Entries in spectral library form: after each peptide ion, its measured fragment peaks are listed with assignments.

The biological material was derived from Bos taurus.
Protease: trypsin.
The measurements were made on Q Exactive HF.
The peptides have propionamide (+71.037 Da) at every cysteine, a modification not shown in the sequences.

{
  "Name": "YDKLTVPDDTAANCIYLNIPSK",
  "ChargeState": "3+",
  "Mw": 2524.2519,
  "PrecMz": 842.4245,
  "ions": [[183.15, 50, "internal IP-CO"], [185.09, 61, "internal PS"], [211.14, 35, "internal IP"], [213.09, 70, "internal PD"], [216.14, 46, "y2-H2O"], [228.13, 46, "internal LN"], [234.14, 104, "y2"], [244.13, 50, "internal DK"], [260.14, 33], [261.10, 44, "internal NC-CO"], [289.10, 38, "internal NC"], [303.57, 65], [313.19, 65, "y3-H2O"], [328.11, 172, "internal PDD"], [331.20, 1000, "y3"], [391.20, 114, "internal YLN"], [407.19, 52, "b3"], [411.15, 82], [429.16, 74, "internal PDDT"], [440.25, 45], [442.30, 56, "internal KLTV"], [444.28, 110, "y4"], [482.19, 65], [500.20, 80, "internal PDDTA"], [504.28, 68, "internal IYLN"], [520.28, 116, "b4"], [555.27, 41], [557.33, 41], [558.33, 139, "y5"], [566.27, 34, "b10-NH3 2+"], [571.23, 87, "internal PDDTAA"], [574.78, 54, "b10 2+"], [589.30, 34], [603.32, 69, "b5-H2O"], [621.32, 62, "b5"], [671.41, 198, "y6"], [678.34, 33], [685.28, 85], [702.39, 196, "b6-H2O"], [720.39, 379, "b6"], [741.34, 68], [745.42, 40], [806.37, 39], [820.38, 35], [824.38, 127], [834.47, 525, "y7"], [836.47, 49], [844.48, 72], [859.32, 71], [903.43, 44, "y16 2+"], [903.95, 40], [905.46, 69], [947.55, 250, "y8"], [1047.48, 42], [1121.60, 146, "y9"], [1131.56, 43], [1150.52, 38], [1186.65, 35], [1219.58, 58, "b11"], [1235.65, 139, "y10"], [1259.66, 52], [1290.62, 50, "b12"], [1306.68, 70, "y11"], [1475.67, 43]]
}
Reliability: very strong, 99%

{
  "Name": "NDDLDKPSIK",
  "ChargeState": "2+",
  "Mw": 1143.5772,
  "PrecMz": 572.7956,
  "ions": [[84.04, 72], [84.08, 195, "K-NH3 immonium"], [86.10, 1000, "L/I immonium"], [101.07, 74], [102.06, 84], [120.08, 146], [129.10, 490, "y1-H2O"], [130.09, 79, "y1-NH3"], [136.08, 53], [147.11, 175, "y1"], [157.06, 53], [157.13, 328], [175.12, 70], [184.07, 56], [185.06, 91], [185.13, 349], [197.13, 85], [199.18, 144], [200.14, 58], [201.09, 60], [202.08, 50, "a2"], [204.13, 208], [215.14, 79], [229.12, 50], [230.08, 242, "b2"], [230.11, 111], [240.13, 49], [243.13, 60], [244.16, 48], [251.10, 89], [258.14, 66], [270.18, 49], [275.17, 78], [279.10, 45], [303.18, 61], [311.18, 55], [314.17, 140], [319.16, 365], [328.08, 47, "b3-NH3"], [345.10, 457, "b3"], [388.25, 57], [395.15, 58], [413.17, 154], [418.23, 141], [430.19, 51, "a4"], [441.16, 58, "b4-NH3"], [458.19, 138, "b4"], [459.29, 63], [489.27, 174], [570.32, 52], [588.34, 386], [687.40, 261, "y6"], [705.31, 77], [717.37, 139], [800.50, 75, "y7"], [830.46, 115], [887.56, 50], [901.52, 47], [902.53, 101], [915.52, 74, "y8"], [916.48, 48], [918.43, 62], [959.51, 107], [1030.54, 50, "y9"]]
}
Reliability: very strong, 99%

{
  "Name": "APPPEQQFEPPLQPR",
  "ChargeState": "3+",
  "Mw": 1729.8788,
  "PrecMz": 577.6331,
  "ions": [[120.08, 624, "F immonium"], [129.07, 51], [129.10, 186], [130.09, 113], [136.08, 64], [141.10, 86, "a2"], [147.11, 149], [157.13, 54], [169.10, 79, "b2"], [172.07, 90], [175.12, 108, "y1"], [186.09, 60], [187.14, 56], [195.11, 63], [212.97, 160], [213.16, 54], [214.12, 136], [215.14, 41], [227.10, 71, "internal PE"], [246.12, 66], [288.20, 173], [294.18, 48], [305.69, 154, "y5 2+"], [310.65, 69], [319.17, 48], [324.15, 48, "internal PPE"], [354.21, 724, "y6 2+"], [357.15, 149], [408.18, 57], [435.61, 48], [474.27, 96], [492.24, 79, "b5"], [546.77, 70], [549.26, 72, "internal PPPEQ"], [568.29, 55], [573.34, 179], [593.31, 57], [610.36, 414, "y5"], [620.30, 61, "b6"], [677.32, 58, "internal PPPEQQ"], [686.31, 42], [686.42, 371], [706.36, 52], [707.42, 1000, "y6"], [738.39, 88], [745.40, 98], [748.36, 318, "b7"], [764.35, 51], [781.90, 91, "y13 2+"], [789.42, 49], [799.51, 227], [836.46, 73, "y7"], [895.42, 149, "b8"], [1024.46, 92, "b9"], [1025.48, 62]]
}
Reliability: very strong, 99%